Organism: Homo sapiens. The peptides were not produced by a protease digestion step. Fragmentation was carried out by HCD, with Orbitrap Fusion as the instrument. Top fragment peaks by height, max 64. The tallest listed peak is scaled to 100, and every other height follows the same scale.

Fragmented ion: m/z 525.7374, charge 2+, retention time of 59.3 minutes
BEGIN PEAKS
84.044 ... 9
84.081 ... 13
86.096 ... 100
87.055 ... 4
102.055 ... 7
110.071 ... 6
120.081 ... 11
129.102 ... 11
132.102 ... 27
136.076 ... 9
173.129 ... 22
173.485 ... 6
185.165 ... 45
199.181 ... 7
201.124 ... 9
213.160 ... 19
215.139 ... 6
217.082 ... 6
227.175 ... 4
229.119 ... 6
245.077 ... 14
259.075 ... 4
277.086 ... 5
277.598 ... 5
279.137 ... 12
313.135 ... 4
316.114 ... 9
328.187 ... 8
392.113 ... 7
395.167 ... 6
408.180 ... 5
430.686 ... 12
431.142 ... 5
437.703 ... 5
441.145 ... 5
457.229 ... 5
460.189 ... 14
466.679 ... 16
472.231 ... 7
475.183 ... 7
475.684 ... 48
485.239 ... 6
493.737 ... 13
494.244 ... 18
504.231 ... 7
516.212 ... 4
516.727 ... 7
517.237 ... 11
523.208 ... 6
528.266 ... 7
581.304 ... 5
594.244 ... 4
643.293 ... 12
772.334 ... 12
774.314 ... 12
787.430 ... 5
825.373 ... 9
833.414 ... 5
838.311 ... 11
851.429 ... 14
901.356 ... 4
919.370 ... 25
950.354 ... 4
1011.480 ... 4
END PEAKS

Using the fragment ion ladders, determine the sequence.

Charge 2+ and m/z 525.7374 put the neutral mass of the precursor at 1049.460 Da.

Series: y; read from: C-terminus; start: water plus a proton (19.018):
y1 132.102: +113.084 = L/I
y2 279.137: +147.035 = M(+15.99)
y3 408.180: +129.043 = E
y4 523.208: +115.028 = D
y5 594.244: +71.036 = A
y7 838.311: +244.067 = possibly D + E (order not shown)
End of the y ladder to MH+: 212.16 = possibly L/I + V (order not shown)

For the b series, read from the N-terminus and start from a proton (1.007):
b2 213.160: +212.153 = possibly L/I + V (order not shown)
b3 328.187: +115.027 = D
b4 457.229: +129.042 = E
b5 528.266: +71.037 = A
b6 643.293: +115.027 = D
b7 772.334: +129.041 = E
b8 919.370: +147.036 = M(+15.99)
Going from the last b ion to the whole peptide (MH+ minus water): 113.09 = L/I

These singly charged ions give only part of the sequence: [gap 212.153]DEADEM(ox)L. I and L are not distinguished.

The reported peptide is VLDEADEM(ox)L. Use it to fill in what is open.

The gap of 212.153 is VL, calculated 212.152.
Whole peptide: calculated 1049.459 Da, measured 1049.460.

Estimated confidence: 99%
Peak identities:
86.096,Imm-L/I
185.165,a2
132.102,y1
919.370,b8
213.160,b2
245.077,int DE
493.737,prec-CH4SO 2+
772.334,b7
774.314,y7-CH4SO
279.137,y2
643.293,b6
838.311,y7
201.124,int LD-CO
316.114,int DEA
84.044,Imm-E-H2O
328.187,b3
516.727,prec-H2O 2+
528.266,b5
102.055,Imm-E
392.113,int DEM(ox)
217.082,int DE-CO
215.139,y2-CH4SO
523.208,y4
229.119,int LD
431.142,int DEAD
277.086,int EM(ox)
408.180,y3
457.229,b4
259.075,int EM(ox)-H2O
594.244,y5
901.356,b8-H2O